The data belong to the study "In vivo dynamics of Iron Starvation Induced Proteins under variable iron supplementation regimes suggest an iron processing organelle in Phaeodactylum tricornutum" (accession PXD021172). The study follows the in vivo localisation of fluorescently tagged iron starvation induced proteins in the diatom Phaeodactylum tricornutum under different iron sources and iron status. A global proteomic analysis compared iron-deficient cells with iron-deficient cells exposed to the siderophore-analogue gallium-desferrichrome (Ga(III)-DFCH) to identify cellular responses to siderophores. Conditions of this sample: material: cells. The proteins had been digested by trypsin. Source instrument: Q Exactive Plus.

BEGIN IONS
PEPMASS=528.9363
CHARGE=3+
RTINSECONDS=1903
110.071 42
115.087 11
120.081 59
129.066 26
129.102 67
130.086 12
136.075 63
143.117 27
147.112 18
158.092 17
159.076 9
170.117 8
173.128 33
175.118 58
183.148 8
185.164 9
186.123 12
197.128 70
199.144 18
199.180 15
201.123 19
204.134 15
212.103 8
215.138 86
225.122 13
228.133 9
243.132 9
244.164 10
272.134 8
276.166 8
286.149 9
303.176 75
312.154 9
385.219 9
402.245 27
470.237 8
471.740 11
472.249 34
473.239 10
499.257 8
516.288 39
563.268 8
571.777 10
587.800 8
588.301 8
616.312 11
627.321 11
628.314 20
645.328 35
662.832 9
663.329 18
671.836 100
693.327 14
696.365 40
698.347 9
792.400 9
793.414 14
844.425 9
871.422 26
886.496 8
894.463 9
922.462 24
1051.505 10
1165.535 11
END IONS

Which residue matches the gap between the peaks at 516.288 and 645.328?
The gap is 129.040, which matches glutamate (E), residue mass 129.043.

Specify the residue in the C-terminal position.
R, that is, arginine.

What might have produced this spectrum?
EISLRDPEENVGAR [almost certain, 99%]

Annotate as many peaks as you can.
y12(2+) = 671.84, a2 = 215.14, y3 = 303.18, y1 = 175.12, b6-H2O = 696.37, y5 = 516.29, y6 = 645.33, int(SLRD) = 472.25, int(IS-CO) = 173.13, y4 = 402.25, y8 = 871.42, int(GA) = 129.07, b8-H2O = 922.46, y11(2+) = 628.31, int(IS) = 201.12, y12-NH3(2+) = 663.33, y1-NH3 = 158.09, b7-H2O = 793.41, b2-H2O = 225.12, y6-H2O = 627.32, b10-H2O = 1165.54, b9-H2O = 1051.51, y10(2+) = 571.78, int(VGA) = 228.13, y4-NH3 = 385.22, b2 = 243.13, b3-H2O = 312.15, y12-H2O(2+) = 662.83, y3-NH3 = 286.15, y10-NH3(2+) = 563.27, int(RD) = 272.13, y5-NH3 = 499.26

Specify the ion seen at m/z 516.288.
m/z 516.288: y5, the last 5 residues (NVGAR), charge 1+.

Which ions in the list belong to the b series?
b2.

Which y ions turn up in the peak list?
y1, y3, y4, y5, y6, y8, y10, y11 and y12.

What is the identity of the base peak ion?
The m/z 671.836 peak is y12(2+), meaning the last 12 residues (SLRDPEENVGAR), charge 2+.